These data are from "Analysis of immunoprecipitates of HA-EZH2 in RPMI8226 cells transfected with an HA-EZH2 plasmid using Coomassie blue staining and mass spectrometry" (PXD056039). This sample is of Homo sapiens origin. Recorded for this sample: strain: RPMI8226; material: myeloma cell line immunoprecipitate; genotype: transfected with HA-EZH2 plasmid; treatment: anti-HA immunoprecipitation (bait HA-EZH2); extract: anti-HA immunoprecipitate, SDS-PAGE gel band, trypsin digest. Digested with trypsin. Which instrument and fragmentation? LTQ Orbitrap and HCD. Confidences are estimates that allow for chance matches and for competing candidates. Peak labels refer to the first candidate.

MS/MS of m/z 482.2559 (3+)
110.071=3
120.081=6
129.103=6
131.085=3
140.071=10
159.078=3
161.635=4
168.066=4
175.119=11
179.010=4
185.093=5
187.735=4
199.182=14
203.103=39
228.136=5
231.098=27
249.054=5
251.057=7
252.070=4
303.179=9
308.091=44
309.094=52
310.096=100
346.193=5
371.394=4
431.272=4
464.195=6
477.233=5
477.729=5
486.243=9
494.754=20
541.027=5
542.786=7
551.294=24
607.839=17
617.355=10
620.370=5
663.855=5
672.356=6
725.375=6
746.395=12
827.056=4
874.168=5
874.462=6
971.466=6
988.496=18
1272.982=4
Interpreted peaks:
175.12,y1
303.18,y2
431.27,y3
617.36,y4
746.40,y5
874.46,y6
988.50,y7
494.75,y7²⁺
551.29,y8²⁺
607.84,y9²⁺
672.36,y10²⁺
231.10,b2
971.47,y7-NH3
486.24,y7-NH3²⁺
542.79,y8-NH3²⁺
663.86,y10-NH3²⁺
203.10,a2
228.14,int(LN)
Proposed peptide: TEILNQEWKQR
Estimated confidence: confident
Theoretical neutral mass: 1443.7470 Da; Precursor mass error: -0.8 ppm; Bond coverage: 10 of 10; Source protein: Histone-lysine N-methyltransferase EZH2 (EZH2, Q15910); Order not fixed by the main ion series: none